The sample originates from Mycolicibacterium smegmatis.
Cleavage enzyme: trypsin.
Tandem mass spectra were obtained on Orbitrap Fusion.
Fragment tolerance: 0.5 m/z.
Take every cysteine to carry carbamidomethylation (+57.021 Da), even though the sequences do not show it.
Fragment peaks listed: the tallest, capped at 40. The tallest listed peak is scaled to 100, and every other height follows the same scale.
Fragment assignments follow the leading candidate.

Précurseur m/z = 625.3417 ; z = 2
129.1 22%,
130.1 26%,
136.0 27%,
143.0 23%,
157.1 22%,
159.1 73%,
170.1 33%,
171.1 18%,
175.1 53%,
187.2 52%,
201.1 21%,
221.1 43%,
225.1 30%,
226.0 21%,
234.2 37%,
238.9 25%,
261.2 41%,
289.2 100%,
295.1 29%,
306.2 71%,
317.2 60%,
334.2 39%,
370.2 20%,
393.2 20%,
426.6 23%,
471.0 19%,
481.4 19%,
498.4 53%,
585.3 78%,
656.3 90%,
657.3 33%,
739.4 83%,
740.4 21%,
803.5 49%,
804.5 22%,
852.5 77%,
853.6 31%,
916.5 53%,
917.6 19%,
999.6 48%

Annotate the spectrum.
175.1 y(1)+ +R; 498.4 y(4)+ +PIL; 585.3 y(5)+ +S; 656.3 y(6)+ +A; 803.5 y(7)+ +M(ox); 916.5 y(8)+ +L; 334.2 b(2)+ +WF; 157.1 y(1)-H2O+; 481.4 y(4)-NH3+; 393.2 y(7)-H2O++; 306.2 a(2)+; 657.3 y(6)+ isotope; 804.5 y(7)+ isotope; 917.6 y(8)+ isotope

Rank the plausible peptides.
WFLM(ox)ASPILR - 99%

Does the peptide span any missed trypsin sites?
The peptide contains none.

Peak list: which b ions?
b2.

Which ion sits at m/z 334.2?
mz=334.2; ion=b(2)+; description=the first 2 residues (WF), charge 1+

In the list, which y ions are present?
y1, y4, y5, y6, y7 and y8.